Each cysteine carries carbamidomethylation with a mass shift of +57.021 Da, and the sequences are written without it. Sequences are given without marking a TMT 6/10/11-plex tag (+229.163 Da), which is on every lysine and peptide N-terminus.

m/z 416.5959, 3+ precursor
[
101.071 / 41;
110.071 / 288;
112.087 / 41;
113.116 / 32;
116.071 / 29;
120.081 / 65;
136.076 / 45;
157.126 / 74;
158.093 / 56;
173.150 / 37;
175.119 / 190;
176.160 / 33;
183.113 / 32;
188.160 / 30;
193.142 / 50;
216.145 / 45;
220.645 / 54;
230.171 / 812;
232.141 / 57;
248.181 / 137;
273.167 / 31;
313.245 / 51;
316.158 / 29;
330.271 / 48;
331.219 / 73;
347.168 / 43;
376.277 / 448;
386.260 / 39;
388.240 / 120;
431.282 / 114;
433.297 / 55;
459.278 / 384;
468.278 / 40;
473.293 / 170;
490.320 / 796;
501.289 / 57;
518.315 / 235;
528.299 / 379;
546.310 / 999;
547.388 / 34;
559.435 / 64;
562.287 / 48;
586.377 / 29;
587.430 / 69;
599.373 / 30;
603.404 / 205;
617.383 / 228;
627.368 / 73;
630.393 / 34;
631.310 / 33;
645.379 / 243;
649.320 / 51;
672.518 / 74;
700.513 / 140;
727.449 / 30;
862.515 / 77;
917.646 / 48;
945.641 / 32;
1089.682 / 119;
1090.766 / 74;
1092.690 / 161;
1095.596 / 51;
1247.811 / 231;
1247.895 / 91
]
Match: TGASVLNK
Confidence: secure, 99%
Other contenders: none in contention
Modified residues: only the fixed ones
Elemental formula: C49[13C]8H100N12[15N]2O16
Precursor error: +0.6 ppm
Backbone bonds with an ion: 7 of 7
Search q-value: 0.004
Taxon: Homo sapiens
Measured neutral mass: 1246.766 Da
Fragment annotation:
intact tag	230.171
b1	331.219
y1	376.277
b2	388.240
a3	431.282
b3	459.278
y2-NH3	473.293
y2	490.320
a4	518.315
b4-H2O	528.299
b4	546.310
y3-NH3	586.377
y3	603.404
a5	617.383
b5-H2O	627.368
b5	645.379

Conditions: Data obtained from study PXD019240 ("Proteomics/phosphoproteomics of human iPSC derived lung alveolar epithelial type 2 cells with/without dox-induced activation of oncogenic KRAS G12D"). The specimen is from Homo sapiens. Sample conditions: strain: iPSC line with NKX2-1 GFP and SFTPC tdTomato reporters; material: iPSC-derived alveolar epithelial type 2 cells; genotype: doxycycline-inducible KRAS G12D in AAVS1; extract: whole proteome; tmt mix: doxycycline vs vehicle. enzyme=trypsin. Instrument for these spectra: Q Exactive HF-X. These are deconvoluted peaks, so an ion of higher charge, the precursor included, can appear at its 1+ m/z.